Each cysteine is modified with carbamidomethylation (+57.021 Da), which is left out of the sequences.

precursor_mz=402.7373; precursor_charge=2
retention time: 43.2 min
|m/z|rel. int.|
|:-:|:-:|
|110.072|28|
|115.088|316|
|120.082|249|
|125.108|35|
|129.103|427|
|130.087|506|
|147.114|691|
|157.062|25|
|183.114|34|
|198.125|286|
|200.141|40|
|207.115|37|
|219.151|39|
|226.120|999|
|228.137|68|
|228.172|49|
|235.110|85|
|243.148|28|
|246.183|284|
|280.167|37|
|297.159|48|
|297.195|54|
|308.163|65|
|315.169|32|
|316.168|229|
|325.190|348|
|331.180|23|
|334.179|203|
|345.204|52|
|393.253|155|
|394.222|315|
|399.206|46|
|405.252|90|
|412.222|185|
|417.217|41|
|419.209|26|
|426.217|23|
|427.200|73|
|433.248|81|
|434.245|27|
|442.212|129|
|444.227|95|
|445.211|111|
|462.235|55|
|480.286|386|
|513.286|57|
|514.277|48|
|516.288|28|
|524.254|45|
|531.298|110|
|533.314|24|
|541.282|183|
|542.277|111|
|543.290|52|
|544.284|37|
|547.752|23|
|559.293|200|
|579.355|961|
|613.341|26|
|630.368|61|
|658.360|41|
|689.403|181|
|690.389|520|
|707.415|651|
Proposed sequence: PQVSFVK
Estimated confidence: almost certain
Not ruled out: n/a
Formula: C38H61N9O10 | Calculated monoisotopic mass: 803.4541 Da | Explained intensity: 84% | From protein: Glutaredoxin-3 (GLRX3, O76003) | Order taken from the database: none
Ions assigned: {"y1": 147.114, "y2": 246.183, "y3": 393.253, "y4": 480.286, "y5": 579.355, "y6": 707.415, "b2": 226.120, "b3": 325.190, "b4": 412.222, "b5": 559.293, "b6": 658.360, "y1-18": 129.103, "y1-17": 130.087, "y2-18": 228.172, "y6-18": 689.403, "y6-17": 690.389, "y6-18^2": 345.204, "b3-17": 308.163, "b5-18": 541.282, "a2": 198.125, "a3": 297.195, "a5": 531.298, "a6": 630.368, "prec-17^2": 394.222, "int QV-28": 200.141, "int SF-28": 207.115, "int QV": 228.137, "int SF": 235.110, "int QVS-18": 297.159, "int QVS": 315.169, "int VSF-18": 316.168, "int VSF": 334.179, "int VSFV": 433.248, "int QVSF": 462.235, "Imm-F": 120.082}

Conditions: Source species: Homo sapiens. The spectra were recorded with HCD fragmentation.